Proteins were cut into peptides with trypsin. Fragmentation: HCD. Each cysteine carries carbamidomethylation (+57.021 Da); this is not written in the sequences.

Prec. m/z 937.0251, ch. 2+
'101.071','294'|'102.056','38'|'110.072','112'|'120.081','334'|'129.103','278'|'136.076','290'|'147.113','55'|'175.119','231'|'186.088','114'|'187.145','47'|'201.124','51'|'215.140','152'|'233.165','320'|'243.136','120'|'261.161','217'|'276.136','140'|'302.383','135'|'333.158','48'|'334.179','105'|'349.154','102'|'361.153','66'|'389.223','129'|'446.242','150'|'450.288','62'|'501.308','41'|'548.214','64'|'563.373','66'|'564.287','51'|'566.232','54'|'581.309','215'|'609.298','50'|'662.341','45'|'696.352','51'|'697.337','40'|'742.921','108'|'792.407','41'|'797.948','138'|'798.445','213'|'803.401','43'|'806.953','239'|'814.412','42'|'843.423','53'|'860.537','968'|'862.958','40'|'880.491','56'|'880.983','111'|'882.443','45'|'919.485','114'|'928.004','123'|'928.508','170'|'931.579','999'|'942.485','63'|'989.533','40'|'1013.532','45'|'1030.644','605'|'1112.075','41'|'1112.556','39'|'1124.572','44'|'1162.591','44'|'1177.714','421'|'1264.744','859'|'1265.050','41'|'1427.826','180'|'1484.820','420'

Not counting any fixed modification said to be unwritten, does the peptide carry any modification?
No, nothing to report.

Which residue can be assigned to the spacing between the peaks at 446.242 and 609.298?
They sit 163.056 apart, and that matches tyrosine (Y) (residue mass 163.063).

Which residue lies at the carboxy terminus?
The residue is arginine (R).

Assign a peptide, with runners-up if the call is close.
LFQGYSFVAPSILFKR
Match confidence: confident
Runners-up: nothing close

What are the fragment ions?
101.071 (imm(Q)); 120.081 (imm(F)); 136.076 (imm(Y)); 175.119 (y1); 186.088 (internal-QG); 201.124 (internal-SI); 233.165 (a2); 261.161 (b2); 276.136 (internal-FQ); 333.158 (internal-FQG); 334.179 (internal-SFV); 349.154 (internal-QGY); 389.223 (b3); 446.242 (b4); 450.288 (y3); 563.373 (y4); 581.309 (a5); 609.298 (b5); 696.352 (b6); 742.921 (y13²⁺); 797.948 (y14-H2O²⁺); 798.445 (y14-NH3²⁺); 806.953 (y14²⁺); 843.423 (b7); 860.537 (y7); 880.491 (y15²⁺); 928.004 (parent-H2O²⁺); 928.508 (parent-NH3²⁺); 931.579 (y8); 942.485 (b8); 1013.532 (b9); 1030.644 (y9); 1177.714 (y10); 1264.744 (y11); 1427.826 (y12); 1484.820 (y13)

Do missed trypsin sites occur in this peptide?
1 missed, following K15.

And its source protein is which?
Ribosomal protein S6 kinase alpha-5 (RPS6KA5, O75582), residues 371 to 386.

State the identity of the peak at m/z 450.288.
At m/z 450.288: y3, corresponding to the last 3 residues (FKR), charge 1+.